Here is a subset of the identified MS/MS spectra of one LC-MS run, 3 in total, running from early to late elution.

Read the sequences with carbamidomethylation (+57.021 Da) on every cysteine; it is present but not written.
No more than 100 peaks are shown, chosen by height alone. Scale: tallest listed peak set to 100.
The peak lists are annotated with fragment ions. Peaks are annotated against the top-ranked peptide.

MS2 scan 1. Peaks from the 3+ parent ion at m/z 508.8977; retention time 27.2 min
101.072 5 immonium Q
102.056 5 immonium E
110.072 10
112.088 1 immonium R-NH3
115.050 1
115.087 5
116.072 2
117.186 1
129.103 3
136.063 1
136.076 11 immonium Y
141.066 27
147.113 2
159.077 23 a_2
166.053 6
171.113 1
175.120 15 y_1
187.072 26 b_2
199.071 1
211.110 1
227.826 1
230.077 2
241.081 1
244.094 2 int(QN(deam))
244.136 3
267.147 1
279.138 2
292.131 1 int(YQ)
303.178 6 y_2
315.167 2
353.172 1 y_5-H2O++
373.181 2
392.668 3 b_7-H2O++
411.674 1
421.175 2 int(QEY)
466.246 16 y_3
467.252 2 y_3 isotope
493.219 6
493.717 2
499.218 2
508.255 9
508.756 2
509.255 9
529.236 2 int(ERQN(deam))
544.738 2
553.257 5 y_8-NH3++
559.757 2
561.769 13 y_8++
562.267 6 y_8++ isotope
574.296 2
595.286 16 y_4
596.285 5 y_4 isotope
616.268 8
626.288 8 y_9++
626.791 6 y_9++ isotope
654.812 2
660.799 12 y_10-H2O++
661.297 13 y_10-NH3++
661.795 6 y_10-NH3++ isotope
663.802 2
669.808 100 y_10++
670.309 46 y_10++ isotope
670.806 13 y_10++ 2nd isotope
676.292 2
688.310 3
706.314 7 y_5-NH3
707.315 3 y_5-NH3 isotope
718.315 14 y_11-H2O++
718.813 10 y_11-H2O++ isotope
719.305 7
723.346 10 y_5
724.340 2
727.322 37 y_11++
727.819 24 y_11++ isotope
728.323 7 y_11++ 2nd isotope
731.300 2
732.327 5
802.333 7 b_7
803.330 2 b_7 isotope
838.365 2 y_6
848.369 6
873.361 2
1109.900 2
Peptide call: ADSERQN(deam)QEYQR (prob. 90%) or ADSERQ(deam)NQEYQR (prob. 10%)
Intensity explained: 76%
Bond coverage: 10 of 11
Order taken from the database: R5-Q6

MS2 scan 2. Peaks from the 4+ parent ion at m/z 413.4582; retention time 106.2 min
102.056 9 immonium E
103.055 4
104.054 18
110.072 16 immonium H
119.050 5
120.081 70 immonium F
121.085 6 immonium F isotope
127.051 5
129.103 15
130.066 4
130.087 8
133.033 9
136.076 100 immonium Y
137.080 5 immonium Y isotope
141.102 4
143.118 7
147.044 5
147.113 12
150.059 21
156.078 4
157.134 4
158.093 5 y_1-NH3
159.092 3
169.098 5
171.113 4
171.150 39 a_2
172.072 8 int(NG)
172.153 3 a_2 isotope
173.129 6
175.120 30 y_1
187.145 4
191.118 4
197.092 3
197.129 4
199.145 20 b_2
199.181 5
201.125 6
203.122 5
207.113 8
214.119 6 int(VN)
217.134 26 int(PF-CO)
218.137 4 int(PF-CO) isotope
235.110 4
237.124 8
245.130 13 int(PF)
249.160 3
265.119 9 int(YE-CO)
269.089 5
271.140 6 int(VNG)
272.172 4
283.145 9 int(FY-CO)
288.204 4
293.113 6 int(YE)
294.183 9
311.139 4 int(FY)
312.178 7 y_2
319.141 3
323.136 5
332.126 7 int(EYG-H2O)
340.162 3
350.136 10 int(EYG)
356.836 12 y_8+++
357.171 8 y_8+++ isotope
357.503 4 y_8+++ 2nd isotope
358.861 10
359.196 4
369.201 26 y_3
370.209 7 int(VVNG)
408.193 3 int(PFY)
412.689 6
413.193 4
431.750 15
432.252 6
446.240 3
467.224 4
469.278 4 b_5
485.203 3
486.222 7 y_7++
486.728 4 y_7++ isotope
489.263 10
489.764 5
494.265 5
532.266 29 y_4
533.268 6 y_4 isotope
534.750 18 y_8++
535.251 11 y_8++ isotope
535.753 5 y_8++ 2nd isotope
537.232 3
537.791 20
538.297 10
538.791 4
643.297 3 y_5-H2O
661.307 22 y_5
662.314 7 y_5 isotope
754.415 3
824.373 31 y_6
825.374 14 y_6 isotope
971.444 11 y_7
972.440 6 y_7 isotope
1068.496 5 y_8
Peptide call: VVVNGNPFYEYGHR (prob. 99%)
Intensity explained: 66%
Bond coverage: 10 of 13
Order taken from the database: V3-G5

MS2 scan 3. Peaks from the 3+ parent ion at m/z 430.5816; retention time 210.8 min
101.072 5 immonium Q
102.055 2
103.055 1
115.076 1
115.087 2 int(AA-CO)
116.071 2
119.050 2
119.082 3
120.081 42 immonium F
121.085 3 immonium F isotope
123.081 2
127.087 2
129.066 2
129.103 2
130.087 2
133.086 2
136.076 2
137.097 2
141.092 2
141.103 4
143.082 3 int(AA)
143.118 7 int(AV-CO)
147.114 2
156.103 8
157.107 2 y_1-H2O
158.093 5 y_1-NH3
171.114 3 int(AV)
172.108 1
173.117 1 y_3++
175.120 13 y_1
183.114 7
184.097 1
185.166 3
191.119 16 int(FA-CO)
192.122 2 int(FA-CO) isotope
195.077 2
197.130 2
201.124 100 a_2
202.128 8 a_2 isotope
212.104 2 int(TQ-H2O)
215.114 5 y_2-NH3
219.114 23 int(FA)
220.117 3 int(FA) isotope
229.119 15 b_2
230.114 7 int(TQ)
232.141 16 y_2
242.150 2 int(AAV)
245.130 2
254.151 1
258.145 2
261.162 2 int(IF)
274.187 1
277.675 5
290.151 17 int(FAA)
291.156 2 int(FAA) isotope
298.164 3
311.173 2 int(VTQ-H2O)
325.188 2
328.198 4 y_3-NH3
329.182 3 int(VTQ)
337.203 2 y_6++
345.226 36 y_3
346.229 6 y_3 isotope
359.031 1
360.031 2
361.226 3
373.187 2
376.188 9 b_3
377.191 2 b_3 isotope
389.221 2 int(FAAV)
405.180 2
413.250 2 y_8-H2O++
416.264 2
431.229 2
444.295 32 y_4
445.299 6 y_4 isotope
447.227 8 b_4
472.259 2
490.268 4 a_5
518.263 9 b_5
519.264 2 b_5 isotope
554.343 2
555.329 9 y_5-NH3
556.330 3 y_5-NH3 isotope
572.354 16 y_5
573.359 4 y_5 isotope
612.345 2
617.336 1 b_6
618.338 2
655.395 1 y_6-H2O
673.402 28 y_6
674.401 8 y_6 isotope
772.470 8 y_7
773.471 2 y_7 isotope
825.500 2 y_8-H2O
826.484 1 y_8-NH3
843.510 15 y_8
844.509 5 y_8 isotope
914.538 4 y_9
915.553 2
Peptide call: DIFAAVTQVLGR (prob. 99%)
Intensity explained: 85%
Bond coverage: 10 of 11
Order taken from the database: D1-I2

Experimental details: Derived from Homo sapiens. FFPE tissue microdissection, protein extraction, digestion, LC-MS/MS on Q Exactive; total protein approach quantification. The sample: material: colorectal tissue, microdissected cells (FFPE); clinical group: cancer. Proteolysis was carried out with trypsin. MS2 fragmentation method: HCD.